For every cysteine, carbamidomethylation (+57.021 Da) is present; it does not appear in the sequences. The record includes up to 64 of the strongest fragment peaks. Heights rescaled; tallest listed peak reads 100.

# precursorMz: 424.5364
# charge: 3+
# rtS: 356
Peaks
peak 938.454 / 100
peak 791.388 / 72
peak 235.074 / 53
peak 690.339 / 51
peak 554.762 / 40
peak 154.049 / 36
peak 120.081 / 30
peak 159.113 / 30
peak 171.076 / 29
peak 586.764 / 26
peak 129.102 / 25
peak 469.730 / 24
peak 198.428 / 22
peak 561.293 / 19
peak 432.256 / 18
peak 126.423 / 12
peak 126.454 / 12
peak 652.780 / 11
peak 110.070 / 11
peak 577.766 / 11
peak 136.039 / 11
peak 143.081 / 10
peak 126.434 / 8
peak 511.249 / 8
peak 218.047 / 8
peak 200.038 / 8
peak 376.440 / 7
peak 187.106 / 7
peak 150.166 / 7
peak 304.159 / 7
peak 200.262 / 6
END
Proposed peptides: {"VSM[Oxidation]FTEEERK": "high, 99%"}
Theoretical neutral mass: 1270.5864 Da; Mass error: +0.8 ppm; Matched intensity: 69%; Bonds covered: 7 of 9; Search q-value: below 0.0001; From protein: Nucleoporin Nup159/Nup146 N-terminal domain-containing protein (SMACR_04904, A0A8S8ZPS7); Position in protein: 1451-1460; Species: Sordaria macrospora; Order not fixed by the main ion series: E8-K10
Marked peaks: 432.256 (y3) | 561.293 (y4) | 690.339 (y5) | 791.388 (y6) | 938.454 (y7) | 469.730 (y7++) | 586.764 (y9++) | 187.106 (b2) | 129.102 (y1-H2O) | 554.762 (y9-CH4SO++) | 159.113 (a2) | 235.074 (internal-SM[Oxidation]) | 120.081 (imm. F)

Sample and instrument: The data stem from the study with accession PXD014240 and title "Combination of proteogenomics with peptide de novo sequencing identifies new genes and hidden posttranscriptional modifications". The sample is from Sordaria macrospora. Sample details: strain: R19027 (wild type); genotype: wild type; genome: PRJNA391581; material: mycelium; time: 7 days; medium: BMM liquid medium; method: trypsin digestion, pH 8. The proteins underwent trypsin digestion.